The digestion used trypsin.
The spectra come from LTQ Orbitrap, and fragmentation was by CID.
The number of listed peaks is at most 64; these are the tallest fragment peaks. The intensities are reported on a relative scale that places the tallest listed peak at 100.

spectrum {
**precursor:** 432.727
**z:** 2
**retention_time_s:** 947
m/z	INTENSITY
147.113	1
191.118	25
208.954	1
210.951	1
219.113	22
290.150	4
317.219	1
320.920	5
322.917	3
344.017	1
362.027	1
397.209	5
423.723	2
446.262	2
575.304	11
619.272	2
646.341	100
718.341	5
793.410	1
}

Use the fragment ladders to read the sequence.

The precursor, m/z 432.727 with charge state 2+, has neutral mass 863.439 Da.

y-ion series, C-terminus onward, starting at 19.018 (water plus a proton):
y1 147.113: +128.095 = K
y3 317.219: +170.106 = a gap that could be A + V, or G + L/I
y4 446.262: +129.043 = E
y5 575.304: +129.042 = E
y6 646.341: +71.037 = A
y7 793.410: +147.069 = F
Whole peptide (MH+) minus the last y ion: 71.04 = A

b series, N-terminal residue first, counted from a proton (1.007):
b2 219.113: +218.106 = a gap that could be A + F
b3 290.150: +71.037 = A
b? 619.272: +329.122 = a stretch that the mass alone does not identify
b? 718.341: +99.069 = V
From the last b ion to the whole peptide (MH+, less water): 128.10 = K

Joining the ladders at b 619.272 and y 317.219: 71.04 = A

AFAEEAVK matches; calculated mass 863.439 Da.

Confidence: 99%
Ions assigned: y1 147.113 | a2 191.118 | b2 219.113 | b3 290.150 | y3 317.219 | y7^2 397.209 | p-18^2 423.723 | y4 446.262 | y5 575.304 | b6 619.272 | y6 646.341 | b7 718.341 | y7 793.410